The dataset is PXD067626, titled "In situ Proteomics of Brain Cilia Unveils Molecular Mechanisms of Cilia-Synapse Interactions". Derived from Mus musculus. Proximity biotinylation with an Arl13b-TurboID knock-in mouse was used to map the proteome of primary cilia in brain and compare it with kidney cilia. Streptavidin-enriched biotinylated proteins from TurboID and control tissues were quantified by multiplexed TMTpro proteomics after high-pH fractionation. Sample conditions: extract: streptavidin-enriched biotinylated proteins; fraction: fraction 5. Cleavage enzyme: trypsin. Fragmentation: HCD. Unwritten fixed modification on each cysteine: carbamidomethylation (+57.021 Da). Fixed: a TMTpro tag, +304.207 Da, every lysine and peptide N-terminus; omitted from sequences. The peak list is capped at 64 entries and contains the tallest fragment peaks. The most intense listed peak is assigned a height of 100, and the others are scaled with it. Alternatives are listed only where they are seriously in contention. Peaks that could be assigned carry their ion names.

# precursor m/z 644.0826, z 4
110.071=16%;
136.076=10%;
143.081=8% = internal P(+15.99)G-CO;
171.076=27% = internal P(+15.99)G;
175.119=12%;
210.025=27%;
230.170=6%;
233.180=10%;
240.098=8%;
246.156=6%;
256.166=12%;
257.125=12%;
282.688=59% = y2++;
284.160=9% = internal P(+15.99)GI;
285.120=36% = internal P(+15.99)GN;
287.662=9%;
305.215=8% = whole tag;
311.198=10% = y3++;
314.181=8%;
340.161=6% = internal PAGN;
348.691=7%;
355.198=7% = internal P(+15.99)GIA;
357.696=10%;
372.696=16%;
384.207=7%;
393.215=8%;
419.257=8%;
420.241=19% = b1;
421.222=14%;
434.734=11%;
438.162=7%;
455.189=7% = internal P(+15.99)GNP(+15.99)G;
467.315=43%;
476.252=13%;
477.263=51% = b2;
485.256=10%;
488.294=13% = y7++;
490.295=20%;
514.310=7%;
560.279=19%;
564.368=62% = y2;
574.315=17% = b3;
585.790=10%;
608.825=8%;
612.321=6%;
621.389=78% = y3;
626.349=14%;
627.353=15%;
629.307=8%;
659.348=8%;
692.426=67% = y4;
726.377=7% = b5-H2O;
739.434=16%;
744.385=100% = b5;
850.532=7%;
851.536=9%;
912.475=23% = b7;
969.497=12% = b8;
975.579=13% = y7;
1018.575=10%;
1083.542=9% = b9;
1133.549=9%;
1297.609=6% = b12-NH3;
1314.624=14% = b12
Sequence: DGPP(+15.99)GPAGNSGSP(+15.99)GNP(+15.99)GIAGP(+15.99)K, 75%
Observed mass: 2572.301 Da